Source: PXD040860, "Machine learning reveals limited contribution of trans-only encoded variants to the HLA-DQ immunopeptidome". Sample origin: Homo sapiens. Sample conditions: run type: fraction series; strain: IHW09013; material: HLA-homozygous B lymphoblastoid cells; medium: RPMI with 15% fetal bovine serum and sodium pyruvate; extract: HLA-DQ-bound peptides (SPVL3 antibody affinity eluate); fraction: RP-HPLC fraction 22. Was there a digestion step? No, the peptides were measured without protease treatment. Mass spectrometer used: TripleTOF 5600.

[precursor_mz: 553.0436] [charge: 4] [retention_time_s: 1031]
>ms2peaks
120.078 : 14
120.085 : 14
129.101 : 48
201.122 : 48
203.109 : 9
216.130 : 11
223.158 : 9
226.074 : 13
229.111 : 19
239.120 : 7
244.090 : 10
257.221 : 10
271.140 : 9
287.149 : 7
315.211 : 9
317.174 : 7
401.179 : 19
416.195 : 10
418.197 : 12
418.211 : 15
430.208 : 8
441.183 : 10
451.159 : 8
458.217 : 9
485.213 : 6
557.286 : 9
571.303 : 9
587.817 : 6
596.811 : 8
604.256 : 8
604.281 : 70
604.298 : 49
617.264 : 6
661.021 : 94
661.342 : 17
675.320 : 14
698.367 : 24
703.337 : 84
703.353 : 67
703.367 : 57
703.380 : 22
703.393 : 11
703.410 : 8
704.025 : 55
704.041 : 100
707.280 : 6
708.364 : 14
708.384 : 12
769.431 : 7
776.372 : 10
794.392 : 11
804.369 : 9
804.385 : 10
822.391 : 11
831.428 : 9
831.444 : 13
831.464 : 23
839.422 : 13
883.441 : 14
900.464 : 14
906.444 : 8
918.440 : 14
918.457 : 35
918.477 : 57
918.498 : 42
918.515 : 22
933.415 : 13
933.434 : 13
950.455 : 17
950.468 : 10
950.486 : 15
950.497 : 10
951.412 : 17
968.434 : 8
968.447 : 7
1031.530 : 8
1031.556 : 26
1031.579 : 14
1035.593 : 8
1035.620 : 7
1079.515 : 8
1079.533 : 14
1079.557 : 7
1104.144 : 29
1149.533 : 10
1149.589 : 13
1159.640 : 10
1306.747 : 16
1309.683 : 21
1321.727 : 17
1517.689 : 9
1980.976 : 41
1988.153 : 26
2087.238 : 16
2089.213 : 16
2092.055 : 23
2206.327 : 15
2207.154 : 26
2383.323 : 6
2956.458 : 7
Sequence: VENQFREFKLSKVWRDQ
Reliability: confident
Not ruled out: none in contention
Chemical formula: C100H153N29O28 | Calculated monoisotopic mass: 2208.1440 Da | Explained intensity: 33% | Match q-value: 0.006 | Taxon: Homo sapiens | Measured neutral mass: 2208.145 Da | Order taken from the database: N3-E7, R15-Q17
Fragment ions: Imm-F at 120.078, a2 at 201.122, b2 at 229.111, y2-H2O at 244.090, y3-NH3 at 401.179, y3 at 418.211, internal WRD at 458.217, internal VWRD at 557.286, y4 at 604.281, y15³⁺ at 661.021, y5 at 703.353, y16³⁺ at 704.025, y6 at 831.444, y7-H2O at 900.464, y7 at 918.477, y8 at 1031.556, y9 at 1159.640, y10 at 1306.747, y15 at 1980.976, y16-H2O at 2092.055